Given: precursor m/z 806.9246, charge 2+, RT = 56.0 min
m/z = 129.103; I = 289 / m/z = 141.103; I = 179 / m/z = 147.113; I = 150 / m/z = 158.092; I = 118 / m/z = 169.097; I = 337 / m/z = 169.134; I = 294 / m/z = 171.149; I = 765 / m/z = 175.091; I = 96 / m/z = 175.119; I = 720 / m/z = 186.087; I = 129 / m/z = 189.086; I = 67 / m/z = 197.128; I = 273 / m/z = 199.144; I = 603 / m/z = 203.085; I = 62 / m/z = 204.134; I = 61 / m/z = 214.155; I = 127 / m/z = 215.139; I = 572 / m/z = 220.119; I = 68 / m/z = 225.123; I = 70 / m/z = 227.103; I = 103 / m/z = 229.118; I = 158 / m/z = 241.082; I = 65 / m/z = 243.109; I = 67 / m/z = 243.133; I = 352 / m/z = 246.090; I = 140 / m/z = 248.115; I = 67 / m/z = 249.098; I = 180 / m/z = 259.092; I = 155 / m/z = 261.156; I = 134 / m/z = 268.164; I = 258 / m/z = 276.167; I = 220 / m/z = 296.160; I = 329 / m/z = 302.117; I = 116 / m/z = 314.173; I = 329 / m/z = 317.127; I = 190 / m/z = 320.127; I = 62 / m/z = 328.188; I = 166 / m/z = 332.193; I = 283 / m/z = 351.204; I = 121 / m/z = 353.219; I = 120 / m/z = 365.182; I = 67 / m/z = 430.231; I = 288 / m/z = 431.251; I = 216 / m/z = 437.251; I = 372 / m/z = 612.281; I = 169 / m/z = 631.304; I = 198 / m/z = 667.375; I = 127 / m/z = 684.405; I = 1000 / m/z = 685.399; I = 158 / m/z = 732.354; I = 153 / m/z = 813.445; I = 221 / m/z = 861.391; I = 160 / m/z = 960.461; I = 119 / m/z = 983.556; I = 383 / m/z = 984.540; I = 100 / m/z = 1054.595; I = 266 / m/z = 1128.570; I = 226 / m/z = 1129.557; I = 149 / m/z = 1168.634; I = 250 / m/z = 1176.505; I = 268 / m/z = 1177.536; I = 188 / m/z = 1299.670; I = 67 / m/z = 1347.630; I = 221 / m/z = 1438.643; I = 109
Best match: Q[+0.9840]IAMNAGLEPGVVANK
Est. probability: 99%
Not ruled out: none close
PTMs: deamidation on Q1 | Matched intensity: 38% | Cleavages seen: 10 of 15 | Observed mass: 1611.835 Da
Labelled peaks: 129.103 y1-18, 147.113 y1, 215.139 a2, 225.123 b2-18, 243.109 internal-NAG, 243.133 b2, 261.156 y2, 296.160 b3-18, 314.173 b3, 317.127 internal-AMN, 332.193 y3, 353.219 internal-PGVV, 612.281 b6-18, 667.375 y7-17, 684.405 y7, 813.445 y8, 983.556 y10, 1054.595 y11, 1168.634 y12, 1299.670 y13

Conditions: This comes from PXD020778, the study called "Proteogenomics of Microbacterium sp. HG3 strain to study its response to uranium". The specimen is from Microbacterium sp. Sample conditions: strain: HG3. Proteolysis was carried out with trypsin. The instrument in this experiment was Q Exactive HF.